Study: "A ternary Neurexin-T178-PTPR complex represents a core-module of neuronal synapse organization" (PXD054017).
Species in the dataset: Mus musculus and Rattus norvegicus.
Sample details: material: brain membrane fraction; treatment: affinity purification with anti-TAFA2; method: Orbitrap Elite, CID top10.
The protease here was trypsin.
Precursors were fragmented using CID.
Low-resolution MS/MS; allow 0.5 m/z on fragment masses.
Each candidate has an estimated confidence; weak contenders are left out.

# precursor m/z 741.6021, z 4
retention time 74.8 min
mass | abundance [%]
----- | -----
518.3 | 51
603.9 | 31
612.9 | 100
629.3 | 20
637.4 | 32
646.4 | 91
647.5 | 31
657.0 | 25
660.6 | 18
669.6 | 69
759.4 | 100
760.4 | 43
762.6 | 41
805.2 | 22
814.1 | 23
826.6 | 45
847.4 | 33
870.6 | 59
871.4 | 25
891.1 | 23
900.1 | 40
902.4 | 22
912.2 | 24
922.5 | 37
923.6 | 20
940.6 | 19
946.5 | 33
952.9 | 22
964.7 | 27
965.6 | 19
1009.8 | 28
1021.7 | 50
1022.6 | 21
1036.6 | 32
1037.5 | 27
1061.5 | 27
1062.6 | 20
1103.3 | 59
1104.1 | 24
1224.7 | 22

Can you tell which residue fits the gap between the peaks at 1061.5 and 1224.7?
They sit 163.2 apart, and that matches tyrosine (Y) (residue mass 163.1).

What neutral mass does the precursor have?
M = (m/z − 1.00728) × 4 = 2962.379 Da.

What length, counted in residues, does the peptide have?
24 residues long.

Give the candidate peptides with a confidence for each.
#1 DDSYRPIVDYIDAQFENYLQEELK | firm

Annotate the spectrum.
y4 518.3 | b10^2 612.9 | y5-NH3 629.3 | b5 637.4 | y5 646.4 | y5+i 647.5 | y10^2 657.0 | b11^2 669.6 | y6 759.4 | y6+i 760.4 | b13^2 762.6 | y13^2 814.1 | b14^2 826.6 | b7 847.4 | y14^2 870.6 | b15-H2O^2 891.1 | b15^2 900.1 | y7 922.5 | y7+i 923.6 | b8 946.5 | b16^2 964.7 | y16^2 1009.8 | b17^2 1021.7 | y8 1036.6 | b9 1061.5 | b9+i 1062.6 | b18^2 1103.3 | b10 1224.7